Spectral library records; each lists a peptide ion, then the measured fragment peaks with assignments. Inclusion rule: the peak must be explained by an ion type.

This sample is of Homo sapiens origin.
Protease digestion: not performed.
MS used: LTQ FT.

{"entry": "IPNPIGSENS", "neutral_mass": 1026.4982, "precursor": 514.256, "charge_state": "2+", "mz_array": [183.149, 202.082, 203.066, 211.144, 212.102, 220.092, 309.156, 325.186, 332.106, 394.243, 422.239, 475.177, 476.162, 505.250, 505.741, 507.329, 535.322, 575.317, 592.346, 661.365, 679.378, 685.311, 686.297, 790.406, 808.419, 922.458], "intensity_array": [222, 258, 451, 145, 364, 288, 129, 161, 150, 153, 198, 138, 196, 221, 597, 269, 810, 250, 270, 553, 315, 162, 250, 316, 999, 284], "label": ["a2", "y2-H2O", "y2-NH3", "b2", "internal PN", "y2", "internal PNP", "b3", "y3-NH3", "a4", "b4", "y5-H2O", "y5-NH3", "precursor-H2O++", "precursor-NH3++", "a5", "b5", "b6-NH3", "b6", "b7-H2O", "b7", "y7-H2O", "y7-NH3", "b8-H2O", "b8", "b9"]}
Reliability: strong, 95%
Runners-up: PINPIGSENS (very weak, 5%)